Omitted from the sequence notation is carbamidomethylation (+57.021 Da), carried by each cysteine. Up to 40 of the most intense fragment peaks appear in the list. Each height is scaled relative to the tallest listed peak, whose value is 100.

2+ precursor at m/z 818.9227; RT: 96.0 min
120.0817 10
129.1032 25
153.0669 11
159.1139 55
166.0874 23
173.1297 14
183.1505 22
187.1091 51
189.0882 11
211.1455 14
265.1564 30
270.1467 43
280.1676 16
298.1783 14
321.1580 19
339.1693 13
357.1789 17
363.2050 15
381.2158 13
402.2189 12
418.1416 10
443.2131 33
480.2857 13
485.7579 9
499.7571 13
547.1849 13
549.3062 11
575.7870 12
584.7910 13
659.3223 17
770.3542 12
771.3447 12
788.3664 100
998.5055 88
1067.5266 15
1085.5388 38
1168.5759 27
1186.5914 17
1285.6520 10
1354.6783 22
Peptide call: KLCEQEPLSTVSVF, 99%
Modifications: only the fixed ones | Precursor error: +8.0 ppm | Matched intensity: 76% | Bond coverage: 10 of 13 | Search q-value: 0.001 | Precursor neutral mass: 1635.831 Da | Peptide ends: one end was not made by the enzyme | Residues the ladder does not order: K1-C3, E4-Q5
Matched peaks: 166.0874 [y1] | 265.1564 [y2] | 402.2189 [b3] | 659.3223 [b5] | 788.3664 [b6] | 443.2131 [b7^2] | 998.5055 [b8] | 499.7571 [b8^2] | 1085.5388 [b9] | 1186.5914 [b10] | 1285.6520 [b11] | 770.3542 [b6-H2O] | 771.3447 [b6-NH3] | 1067.5266 [b9-H2O] | 1168.5759 [b10-H2O] | 584.7910 [b10-H2O^2] | 1354.6783 [b12-H2O] | 159.1139 [VS-CO internal] | 183.1505 [PL-CO internal] | 187.1091 [VS internal] | 189.0882 [ST internal] | 211.1455 [PL internal] | 280.1676 [PLS-H2O internal] | 298.1783 [PLS internal] | 418.1416 [CEQ internal] | 547.1849 [CEQE internal] | 120.0817 [immonium F]

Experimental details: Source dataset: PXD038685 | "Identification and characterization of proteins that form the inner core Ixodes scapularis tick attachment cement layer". Species listed for the study: Ixodes scapularis and Oryctolagus cuniculus. Experimental condition: extract: urea protein extract, trypsin digest. Cleaved with trypsin. For these measurements the instrument was Q Exactive HF.